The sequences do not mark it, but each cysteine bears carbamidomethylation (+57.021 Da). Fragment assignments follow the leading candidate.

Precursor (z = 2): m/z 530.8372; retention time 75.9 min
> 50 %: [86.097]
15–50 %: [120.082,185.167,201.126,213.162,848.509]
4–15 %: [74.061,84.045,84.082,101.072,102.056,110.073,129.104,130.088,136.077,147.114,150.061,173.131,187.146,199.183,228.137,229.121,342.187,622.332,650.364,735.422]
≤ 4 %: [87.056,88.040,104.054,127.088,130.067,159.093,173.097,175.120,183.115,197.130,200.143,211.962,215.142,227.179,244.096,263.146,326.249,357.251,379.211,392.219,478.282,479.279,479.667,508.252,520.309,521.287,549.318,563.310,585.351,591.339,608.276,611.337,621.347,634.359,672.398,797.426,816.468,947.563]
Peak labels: 175.120 y_1 +R; 521.287 y_4 +QAF; 622.332 y_5 +T; 735.422 y_6 +L; 848.509 y_7 +L; 947.563 y_8 +V; 213.162 b_2 +IV; 326.249 b_3 +L; 185.167 a_2; 187.146 int LT-CO; 197.130 int LT-H2O; 199.183 int LL-CO; 215.142 int LT; 227.179 int LL; 74.061 immonium T; 84.045 immonium Q-NH3; 86.097 immonium L/I; 101.072 immonium Q; 120.082 immonium F
Ranked matches: {"IVLLTQAFR": 0.99}
Mods: none | Chemical formula: C50H85N13O12 | Error: +14.9 ppm | Share of listed intensity explained: 58% | Cleavages seen: 6 of 8 | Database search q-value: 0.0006 | Neutral mass: 1059.660 Da | Order taken from the database: Q6-F8

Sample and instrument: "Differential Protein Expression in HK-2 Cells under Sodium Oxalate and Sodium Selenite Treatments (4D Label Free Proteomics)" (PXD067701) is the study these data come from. The sample was sourced from Homo sapiens. Sample conditions: strain: HK-2; material: cells. The protease used was trypsin. The instrument in this experiment was Q Exactive; ions were fragmented by HCD.